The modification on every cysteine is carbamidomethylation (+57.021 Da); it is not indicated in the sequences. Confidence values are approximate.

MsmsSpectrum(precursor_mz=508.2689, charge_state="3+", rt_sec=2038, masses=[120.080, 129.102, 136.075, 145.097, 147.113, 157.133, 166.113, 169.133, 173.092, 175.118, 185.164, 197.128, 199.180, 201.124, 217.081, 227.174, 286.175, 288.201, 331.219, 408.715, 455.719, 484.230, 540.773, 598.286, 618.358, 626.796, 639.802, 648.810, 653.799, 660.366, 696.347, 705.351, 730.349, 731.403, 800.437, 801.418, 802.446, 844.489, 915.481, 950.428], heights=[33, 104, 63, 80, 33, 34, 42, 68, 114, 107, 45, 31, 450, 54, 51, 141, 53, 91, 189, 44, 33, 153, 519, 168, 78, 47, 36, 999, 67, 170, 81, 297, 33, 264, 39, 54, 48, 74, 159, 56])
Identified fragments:
175.118 → y1 +R
331.219 → y2 +R
166.113 → y2++
455.719 → y7++
484.230 → y8++ +G
540.773 → y9++ +L
598.286 → y10++ +D
648.810 → y11++ +T
705.351 → y12++ +L
227.174 → b2 +LL
730.349 → y6-NH3
950.428 → y8-NH3
639.802 → y11-H2O++
696.347 → y12-H2O++
199.180 → a2
145.097 → int AT-CO
173.092 → int AT
217.081 → int TD
136.075 → Imm-Y
Leading candidate: LLTDLGYEATDRR
ID confidence: high
Runners-up: none
Mods: none | Theoretical neutral mass: 1521.7787 Da | Mass error: +4.0 ppm | Matched intensity: 69% | Cleavages seen: 8 of 12 | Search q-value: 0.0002 | From protein: Defective in cullin neddylation protein 1 (dcn-1, Q9U3C8) | Taxon: Caenorhabditis elegans

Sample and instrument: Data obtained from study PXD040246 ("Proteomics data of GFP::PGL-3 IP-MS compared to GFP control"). Derived from Caenorhabditis elegans. Recorded for this sample: material: embryos; treatment: heat stress (26 °C); extract: GFP-Trap immunoprecipitation. Digestion: trypsin. Tandem mass spectra were obtained on Orbitrap Exploris 480 by means of HCD fragmentation.